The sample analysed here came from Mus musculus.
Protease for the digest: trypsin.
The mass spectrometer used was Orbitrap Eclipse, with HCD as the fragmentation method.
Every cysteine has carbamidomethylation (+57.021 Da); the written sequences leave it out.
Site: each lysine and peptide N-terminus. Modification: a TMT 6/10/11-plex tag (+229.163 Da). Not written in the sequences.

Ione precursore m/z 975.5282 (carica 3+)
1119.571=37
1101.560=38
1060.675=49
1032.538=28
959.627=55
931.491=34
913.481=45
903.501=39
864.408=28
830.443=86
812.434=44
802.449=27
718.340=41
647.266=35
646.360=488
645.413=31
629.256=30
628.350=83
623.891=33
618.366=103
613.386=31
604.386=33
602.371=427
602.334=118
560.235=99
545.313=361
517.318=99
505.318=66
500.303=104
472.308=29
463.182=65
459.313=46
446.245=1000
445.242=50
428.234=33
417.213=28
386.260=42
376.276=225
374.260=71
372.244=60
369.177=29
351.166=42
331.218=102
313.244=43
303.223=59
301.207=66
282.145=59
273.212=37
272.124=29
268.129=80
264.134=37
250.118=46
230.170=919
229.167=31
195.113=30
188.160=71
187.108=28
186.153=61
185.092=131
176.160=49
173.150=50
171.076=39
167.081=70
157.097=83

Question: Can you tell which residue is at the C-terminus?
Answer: K (lysine).

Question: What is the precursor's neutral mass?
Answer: 2923.563 Da, which is the difference m/z − 1.00728 multiplied by 3.

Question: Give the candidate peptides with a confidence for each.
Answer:
1. TDVTPSTTSPPSYDSVTKPEK 0.99

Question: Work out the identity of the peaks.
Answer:
- internal-PS-CO, 157.097
- internal-PS-H2O, 167.081
- internal-PS, 185.092
- internal-SV, 187.108
- internal-PP, 195.113
- intact tag, 230.170
- internal-SPP-H2O, 264.134
- internal-SPP, 282.145
- a1+, 303.223
- b1+, 331.218
- internal-SPPS, 369.177
- y1+, 376.276
- b2-H2O+, 428.234
- b2+, 446.245
- internal-TK, 459.313
- internal-PSYD, 463.182
- y2+, 505.318
- a3+, 517.318
- b3+, 545.313
- internal-PPSYD, 560.235
- y3+, 602.371
- a4+, 618.366
- y7++, 623.891
- b4-H2O+, 628.350
- internal-SVTK, 645.413
- b4+, 646.360
- internal-PPSYDS, 647.266
- a6+, 802.449
- b6-H2O+, 812.434
- b6+, 830.443
- y12++, 903.501
- b7-H2O+, 913.481
- b7+, 931.491
- y4+, 959.627
- b8+, 1032.538
- y5+, 1060.675
- b9-H2O+, 1101.560
- b9+, 1119.571

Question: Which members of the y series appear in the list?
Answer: y1, y2, y3, y4, y5, y7 and y12.

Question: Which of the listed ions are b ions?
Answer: b1, b2, b3, b4, b6, b7, b8 and b9.

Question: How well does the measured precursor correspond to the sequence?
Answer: The calculated value is m/z 975.5284, and the resulting error is -0.2 ppm.